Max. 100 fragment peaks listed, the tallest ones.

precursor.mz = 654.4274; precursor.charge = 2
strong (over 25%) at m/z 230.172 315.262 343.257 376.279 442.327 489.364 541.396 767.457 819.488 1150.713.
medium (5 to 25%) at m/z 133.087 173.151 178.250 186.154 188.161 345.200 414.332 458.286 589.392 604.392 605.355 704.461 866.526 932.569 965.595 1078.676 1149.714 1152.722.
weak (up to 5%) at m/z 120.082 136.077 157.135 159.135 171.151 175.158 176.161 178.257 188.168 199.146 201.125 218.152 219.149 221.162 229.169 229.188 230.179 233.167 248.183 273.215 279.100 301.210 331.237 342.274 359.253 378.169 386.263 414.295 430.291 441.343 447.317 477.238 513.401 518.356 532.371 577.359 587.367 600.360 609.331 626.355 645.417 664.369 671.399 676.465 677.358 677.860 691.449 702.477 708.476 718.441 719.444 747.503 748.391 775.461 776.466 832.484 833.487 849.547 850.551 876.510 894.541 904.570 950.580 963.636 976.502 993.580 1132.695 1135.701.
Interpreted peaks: y1 +K[+229.1629] = 376.279, y2 +I = 489.364, y3 +D = 604.392, y4 +Y = 767.457, y5 +V = 866.526, y6 +V = 965.595, b1 +[+229.1629]-L = 343.257, b2 +V = 442.327, b3 +V = 541.396, b4 +Y = 704.461, b5 +D = 819.488, b6 +I = 932.569, y1-NH3 = 359.253, y3-NH3 = 587.367, a1 = 315.262, a2 = 414.332, a3 = 513.401, a4 = 676.465, parent-H2O^2+ = 645.417, int(VV-CO) = 171.151, int(VV) = 199.146, int(YD) = 279.100, int(VYD) = 378.169, int(VVYD) = 477.238, immonium Y = 136.077, whole tag = 230.172
Proposed peptide: [+229.1629]-LVVYDIK[+229.1629]
Match confidence: 99%
Precursor mass error: +10.4 ppm
Share of listed intensity explained: 66%
Backbone bonds with an ion: 6 of 6
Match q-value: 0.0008
From protein: Uncharacterized protein (Dhaf_3807, B8FRR3)
Location: 290-296
Species: Desulfitobacterium hafniense
Measured neutral mass: 1306.840 Da
Order not fixed by the main ion series: none

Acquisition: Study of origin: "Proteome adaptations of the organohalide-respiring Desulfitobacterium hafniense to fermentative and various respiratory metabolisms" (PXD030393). The sample derives from Desulfitobacterium hafniense DCB-2. Experimental condition: strain: DCB-2; material: cells; extract: OFF-Gel peptide fraction; fraction: 06. Proteins were digested with trypsin. Instrument = Orbitrap Fusion Lumos; fragmentation = HCD.